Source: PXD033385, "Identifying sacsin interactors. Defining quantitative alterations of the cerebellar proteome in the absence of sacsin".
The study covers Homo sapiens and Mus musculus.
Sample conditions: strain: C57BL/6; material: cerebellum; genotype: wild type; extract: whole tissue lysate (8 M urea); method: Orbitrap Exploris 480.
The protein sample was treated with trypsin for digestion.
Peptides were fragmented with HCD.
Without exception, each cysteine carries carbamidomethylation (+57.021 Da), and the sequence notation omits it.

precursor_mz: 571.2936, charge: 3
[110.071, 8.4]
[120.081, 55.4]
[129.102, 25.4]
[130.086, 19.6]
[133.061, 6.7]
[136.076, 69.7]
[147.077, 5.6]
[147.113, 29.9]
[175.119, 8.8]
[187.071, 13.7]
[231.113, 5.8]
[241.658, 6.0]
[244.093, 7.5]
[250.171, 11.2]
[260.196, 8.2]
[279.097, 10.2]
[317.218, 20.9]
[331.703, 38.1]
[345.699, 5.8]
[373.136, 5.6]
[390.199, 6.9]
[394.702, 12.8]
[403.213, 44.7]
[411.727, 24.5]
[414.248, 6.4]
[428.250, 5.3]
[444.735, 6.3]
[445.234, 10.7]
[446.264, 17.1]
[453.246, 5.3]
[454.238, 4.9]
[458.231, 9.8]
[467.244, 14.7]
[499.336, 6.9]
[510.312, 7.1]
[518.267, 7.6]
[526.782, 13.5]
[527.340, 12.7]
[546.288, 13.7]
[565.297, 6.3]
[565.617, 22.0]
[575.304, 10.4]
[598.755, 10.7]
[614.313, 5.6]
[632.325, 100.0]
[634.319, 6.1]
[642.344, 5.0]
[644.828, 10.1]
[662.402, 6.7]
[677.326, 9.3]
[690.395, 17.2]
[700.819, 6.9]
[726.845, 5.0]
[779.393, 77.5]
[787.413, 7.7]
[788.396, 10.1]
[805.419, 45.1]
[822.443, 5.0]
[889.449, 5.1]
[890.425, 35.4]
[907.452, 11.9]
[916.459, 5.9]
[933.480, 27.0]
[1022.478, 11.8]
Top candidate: KREIYDQFGEEGLK
Confidence: very high
Modifications: none | Elemental formula: C76H118N20O25 | Monoisotopic mass: 1710.8577 Da | Precursor error: +0.7 ppm | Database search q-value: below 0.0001 | Precursor neutral mass: 1710.859 Da | Residues the ladder does not order: K1-E3, I4-Y5
Fragment assignments:
  632.325 y6
  779.393 y7
  136.076 imm Y
  120.081 imm F
  805.419 b6
  403.213 b6²⁺
  890.425 y8-NH3
  147.113 y1
  933.480 b7
  129.102 y1-H2O
  565.617 parent-NH3³⁺
  317.218 y3
  130.086 y1-NH3
  690.395 b5
  446.264 y4
  467.244 b7²⁺
  187.071 int(GE)
  394.702 b6-NH3²⁺
  907.452 y8
  1022.478 y9
  575.304 y5
  279.097 int(YD)
  788.396 b6-NH3
  260.196 y2
  787.413 b6-H2O
  244.093 int(DQ)
  390.199 y7²⁺
  662.402 a5
  414.248 b3
  565.297 parent-H2O³⁺
  916.459 b7-NH3
  345.699 b5²⁺
  373.136 int(GEEG)
  614.313 y6-H2O
  428.250 y4-H2O
  889.449 y8-H2O
  726.845 b12²⁺